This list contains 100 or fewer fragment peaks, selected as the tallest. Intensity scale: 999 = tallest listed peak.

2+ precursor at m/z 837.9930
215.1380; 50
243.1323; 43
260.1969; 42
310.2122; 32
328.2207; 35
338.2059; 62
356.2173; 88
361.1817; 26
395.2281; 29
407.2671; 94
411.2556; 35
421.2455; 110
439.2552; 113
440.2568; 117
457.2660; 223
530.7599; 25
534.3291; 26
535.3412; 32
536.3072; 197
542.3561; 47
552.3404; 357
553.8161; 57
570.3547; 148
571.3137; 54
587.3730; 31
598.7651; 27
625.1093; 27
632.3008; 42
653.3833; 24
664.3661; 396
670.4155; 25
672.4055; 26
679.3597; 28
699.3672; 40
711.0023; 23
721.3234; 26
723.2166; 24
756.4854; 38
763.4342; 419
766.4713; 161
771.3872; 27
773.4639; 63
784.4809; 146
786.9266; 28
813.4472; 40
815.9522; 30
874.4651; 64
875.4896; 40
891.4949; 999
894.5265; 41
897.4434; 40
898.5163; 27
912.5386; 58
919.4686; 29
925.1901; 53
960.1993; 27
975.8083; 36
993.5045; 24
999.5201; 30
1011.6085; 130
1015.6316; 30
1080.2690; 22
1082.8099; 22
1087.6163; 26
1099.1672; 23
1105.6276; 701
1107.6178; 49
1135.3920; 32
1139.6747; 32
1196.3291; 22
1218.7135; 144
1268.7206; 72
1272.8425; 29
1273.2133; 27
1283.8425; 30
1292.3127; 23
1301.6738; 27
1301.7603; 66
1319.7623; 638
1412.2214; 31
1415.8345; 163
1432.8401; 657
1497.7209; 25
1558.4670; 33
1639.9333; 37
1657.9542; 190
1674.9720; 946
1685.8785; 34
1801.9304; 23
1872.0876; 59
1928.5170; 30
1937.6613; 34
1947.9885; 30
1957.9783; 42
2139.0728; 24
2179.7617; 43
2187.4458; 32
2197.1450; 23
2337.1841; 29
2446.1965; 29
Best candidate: EILTLK[hydroxyisobutyryl]QVQEFLK 90%
PTMs: hydroxyisobutyrylation on K6
Theoretical neutral mass: 1673.9604 Da
Precursor mass error: +6.6 ppm
Explained intensity: 74%
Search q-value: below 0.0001
Protein: Protein disulfide-isomerase A4 (Pdia4, P08003)
Residues: 282-294
Species: Mus musculus
Neutral mass: 1673.971 Da
Stretches of unproven order: L12-K13
Ions assigned:
- 260.20: y2
- 407.27: y3
- 536.31: y4
- 664.37: y5
- 763.43: y6
- 891.49: y7
- 1105.63: y8
- 1218.71: y9
- 1319.76: y10
- 1432.84: y11
- 773.46: y12(2+)
- 243.13: b2
- 356.22: b3
- 457.27: b4
- 570.35: b5
- 784.48: b6
- 912.54: b7
- 1011.61: b8
- 1139.67: b9
- 1268.72: b10
- 874.47: y7-NH3
- 1087.62: y8-H2O
- 1301.76: y10-H2O
- 338.21: b3-H2O
- 439.26: b4-H2O
- 552.34: b5-H2O
- 766.47: b6-H2O
- 894.53: b7-H2O
- 215.14: a2
- 328.22: a3
- 542.36: a5
- 756.49: a6
- 1674.97: parent

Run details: The sample was sourced from Mus musculus. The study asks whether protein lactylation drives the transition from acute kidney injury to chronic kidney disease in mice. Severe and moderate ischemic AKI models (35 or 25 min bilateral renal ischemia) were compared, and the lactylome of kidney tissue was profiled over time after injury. Sample details: material: kidney. The protein sample was treated with trypsin for digestion. What were the spectra measured on? timsTOF Pro. These are deconvoluted peaks, so an ion of higher charge, the precursor included, can appear at its 1+ m/z.